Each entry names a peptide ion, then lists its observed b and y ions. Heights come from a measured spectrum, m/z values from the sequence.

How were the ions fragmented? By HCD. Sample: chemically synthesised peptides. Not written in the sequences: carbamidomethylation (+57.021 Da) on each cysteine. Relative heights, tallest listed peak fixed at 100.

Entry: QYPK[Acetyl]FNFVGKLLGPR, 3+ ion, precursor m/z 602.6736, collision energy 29
175.119	1	y1+
272.172	2	y2+
292.129	8	b2+
329.193	14	y3+
342.232	3	y6++
370.742	5	y7++
420.277	3	y8++
442.277	14	y4+
493.811	3	y9++
550.832	5	y10++
555.361	16	y5+
624.367	15	y11++
683.456	4	y6+
709.419	12	y12++
740.478	34	y7+
757.946	100	y13++
839.546	9	y8+
986.615	3	y9+
1100.657	4	y10+
1247.726	7	y11+

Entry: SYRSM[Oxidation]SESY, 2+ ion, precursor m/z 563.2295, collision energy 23
182.081	62	y1+
251.103	10	b2+
269.113	100	y2+
364.655	2	b6++
398.156	3	y3+
407.204	10	b3+
429.177	21	b7++
472.693	69	b8++
485.188	5	y4+
494.236	2	b4+
641.271	16	b5+
719.255	5	y6+
728.303	12	b6+
857.346	99	b7+
875.356	10	y7+
944.378	63	b8+

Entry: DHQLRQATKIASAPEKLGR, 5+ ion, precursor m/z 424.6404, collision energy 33
173.116	3	y3++
175.119	31	y1+
232.140	44	y2+
237.163	6	y4++
253.093	58	b2+
301.685	1	y5++
325.672	3	b5++
345.224	84	y3+
350.211	100	y6++
381.152	13	b3+
385.730	22	y7++
389.701	14	b6++
397.891	7	b10+++
421.570	4	b11+++
425.220	23	b7++
429.246	18	y8++
464.764	44	y9++
473.319	40	y4+
474.260	2	b13+++
475.744	14	b8++
506.611	2	b14+++
521.306	6	y10++
539.791	13	b9++
585.354	11	y11++
596.333	4	b10++
602.362	23	y5+
631.852	3	b11++
650.337	5	b5+
671.396	2	y13++
675.368	2	b12++
699.415	50	y6+
710.886	2	b13++
770.452	5	y7+
778.395	2	b6+
849.433	5	b7+
857.484	6	y8+
928.521	3	y9+
950.480	5	b8+

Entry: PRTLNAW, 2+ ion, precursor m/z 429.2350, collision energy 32
205.097	85	y1+
254.161	16	b2+
276.134	19	y2+
291.672	19	b5++
355.209	10	b3+
468.293	22	b4+
582.336	100	b5+
653.373	67	b6+
760.410	4	y6+

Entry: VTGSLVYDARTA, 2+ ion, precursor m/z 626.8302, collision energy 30
191.103	3	y2+
201.123	35	b2+
258.145	6	b3+
345.177	12	b4+
347.204	4	y3+
418.241	46	y4+
458.261	21	b5+
533.268	20	y5+
557.329	5	b6+
696.331	100	y6+
795.400	74	y7+
908.484	30	y8+
995.516	15	y9+
1052.537	63	y10+
1153.585	18	y11+

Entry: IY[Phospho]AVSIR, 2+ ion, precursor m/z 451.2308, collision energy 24
175.119	10	y1+
288.203	4	y2+
357.121	49	b2+
375.235	36	y3+
428.158	25	b3+
474.303	18	y4+
527.227	9	b4+
545.341	100	y5+
614.259	2	b5+
788.370	98	y6+

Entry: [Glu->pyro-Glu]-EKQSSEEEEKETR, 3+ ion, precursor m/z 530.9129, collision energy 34
175.119	9	y1+
240.134	60	b2+
267.156	9	y4++
276.167	51	y2+
331.677	10	y5++
368.193	19	b3+
396.198	7	y6++
405.209	38	y3+
455.225	9	b4+
460.720	21	y7++
525.241	76	y8++
533.304	33	y4+
542.257	4	b5+
568.757	44	y9++
612.273	100	y10++
658.286	6	b11++
662.347	30	y5+
671.299	6	b6+
676.302	23	y11++
791.389	23	y6+
800.342	6	b7+
920.432	16	y7+
929.385	3	b8+
1049.475	6	y8+
1058.427	3	b9+
1136.507	5	y9+
1223.539	3	y10+

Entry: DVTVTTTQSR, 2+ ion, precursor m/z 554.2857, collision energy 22
215.103	23	b2+
262.151	5	y2+
316.150	27	b3+
347.180	2	y6++
390.210	5	y3+
396.714	2	y7++
415.219	11	b4+
447.238	31	y8++
491.257	12	y4+
516.266	8	b5+
592.305	24	y5+
693.353	100	y6+
792.421	29	y7+
893.469	44	y8+

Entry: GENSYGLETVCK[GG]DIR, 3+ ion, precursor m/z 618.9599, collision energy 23
175.119	4	y1+
187.071	37	b2+
288.203	21	y2+
301.114	8	b3+
323.188	2	y4++
388.146	9	b4+
452.737	5	y6++
503.261	9	y7++
567.782	12	y8++
624.324	8	y9++
645.368	6	y4+
652.835	71	y10++
734.367	61	y11++
777.883	46	y12++
784.338	3	b13++
805.398	24	y5+
834.904	100	y13++
904.467	9	y6+
951.405	1	b9+
1005.515	11	y7+
1134.557	7	y8+
1304.663	2	y10+

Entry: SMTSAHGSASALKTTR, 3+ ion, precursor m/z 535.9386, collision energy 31
175.119	3	y1+
219.080	18	b2+
253.158	4	y4++
276.167	2	y2+
309.700	5	y5++
320.127	5	b3+
345.219	3	y6++
377.214	21	y3+
388.735	2	y7++
467.769	2	y9++
496.280	20	y10++
505.309	21	y4+
564.810	59	y11++
600.328	19	y12++
615.255	3	b6+
618.393	10	y5+
643.844	36	y13++
689.430	4	y6+
694.368	100	y14++
759.888	4	y15++
776.462	6	y7+
830.346	2	b9+
847.500	5	y8+
917.378	4	b10+
934.532	6	y9+
988.415	6	b11+
991.553	22	y10+
1101.499	4	b12+

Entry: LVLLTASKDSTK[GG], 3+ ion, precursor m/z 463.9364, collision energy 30
213.160	100	b2+
261.156	26	y1+
326.244	25	b3+
362.203	10	y2+
390.198	2	y6++
425.717	6	y7++
439.328	2	b4+
449.235	8	y3+
476.241	20	y8++
532.783	17	y9++
564.262	8	y4+
589.325	5	y10++
692.357	11	y5+
779.389	38	y6+
850.427	39	y7+
951.474	74	y8+
1064.558	10	y9+

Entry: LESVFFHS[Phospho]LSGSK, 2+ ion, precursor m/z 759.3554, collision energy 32
147.113	43	y1+
234.145	22	y2+
243.134	100	b2+
291.166	35	y3+
330.166	87	b3+
378.198	25	y4+
429.234	14	b4+
491.282	24	y5+
545.242	37	y9++
638.292	37	y11++
658.281	33	y6+
702.813	10	y12++
795.340	20	y7+
942.408	42	y8+
1089.476	51	y9+
1275.577	16	y11+

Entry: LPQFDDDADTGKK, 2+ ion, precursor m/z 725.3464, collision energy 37
147.113	21	y1+
211.144	24	b2+
275.208	17	y2+
332.229	29	y3+
339.203	12	b3+
425.201	1	y8++
433.277	100	y4+
482.715	2	y9++
486.271	3	b4+
548.304	23	y5+
556.249	1	y10++
619.341	38	y6+
668.804	31	y12++
734.368	31	y7+
849.395	29	y8+
964.422	40	y9+
1017.416	2	b9+
1111.490	71	y10+
1239.549	13	y11+
1336.602	3	y12+